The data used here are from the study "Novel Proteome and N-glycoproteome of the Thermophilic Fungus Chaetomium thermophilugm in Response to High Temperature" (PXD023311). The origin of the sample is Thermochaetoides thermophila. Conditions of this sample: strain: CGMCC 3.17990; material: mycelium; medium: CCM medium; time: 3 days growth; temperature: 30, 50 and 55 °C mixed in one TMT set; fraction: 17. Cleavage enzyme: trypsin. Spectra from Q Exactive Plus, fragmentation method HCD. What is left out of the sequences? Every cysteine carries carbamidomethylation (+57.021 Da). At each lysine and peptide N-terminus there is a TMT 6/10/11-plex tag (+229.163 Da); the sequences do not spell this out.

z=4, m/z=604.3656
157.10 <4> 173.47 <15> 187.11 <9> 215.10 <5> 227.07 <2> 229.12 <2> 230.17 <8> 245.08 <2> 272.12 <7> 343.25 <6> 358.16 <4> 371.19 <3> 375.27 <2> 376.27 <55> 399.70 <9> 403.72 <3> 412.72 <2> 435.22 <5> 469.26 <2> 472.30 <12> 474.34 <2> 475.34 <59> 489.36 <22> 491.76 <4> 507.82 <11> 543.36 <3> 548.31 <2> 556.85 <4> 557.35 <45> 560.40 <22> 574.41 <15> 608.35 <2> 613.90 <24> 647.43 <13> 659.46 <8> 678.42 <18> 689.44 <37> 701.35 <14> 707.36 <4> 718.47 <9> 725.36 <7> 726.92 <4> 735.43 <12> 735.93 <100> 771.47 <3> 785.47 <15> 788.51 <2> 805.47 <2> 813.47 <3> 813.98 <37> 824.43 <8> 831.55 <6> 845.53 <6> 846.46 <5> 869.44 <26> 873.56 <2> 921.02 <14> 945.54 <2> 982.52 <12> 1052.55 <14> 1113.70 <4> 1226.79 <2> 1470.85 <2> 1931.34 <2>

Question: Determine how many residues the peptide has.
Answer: It has 16 residues.

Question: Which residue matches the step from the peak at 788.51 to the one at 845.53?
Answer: gap=57.02; residue=glycine (G); residue mass=57.02

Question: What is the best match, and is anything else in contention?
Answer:
1) KQIDAVIEDVGVDVVK (confident)

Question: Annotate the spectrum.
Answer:
* 735.93 = b9++
* 475.34 = y2
* 376.27 = y1
* 557.35 = b6++
* 813.98 = b11++
* 689.44 = y4
* 613.90 = b7++
* 678.42 = b8++
* 574.41 = y3
* 785.47 = b10++
* 921.02 = b13++
* 472.30 = b4++
* 507.82 = b5++
* 187.11 = internal-DV-CO
* 230.17 = cleaved tag
* 272.12 = internal-DVG
* 845.53 = y6
* 215.10 = internal-DV
* 358.16 = internal-IED
* 1113.70 = b6
* 157.10 = internal-VG
* 726.92 = b9-H2O++
* 371.19 = internal-DVGV
* 1470.85 = b9
* 805.47 = b11-NH3++
* 1226.79 = b7
* 788.51 = y5
* 227.07 = internal-ED-H2O
* 245.08 = internal-ED
* 229.12 = internal-ID

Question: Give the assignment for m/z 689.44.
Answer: mz=689.44; ion=y4; description=the last 4 residues (DVVK), charge 1+

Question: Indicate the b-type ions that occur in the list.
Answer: b4, b5, b6, b7, b8, b9, b10, b11 and b13.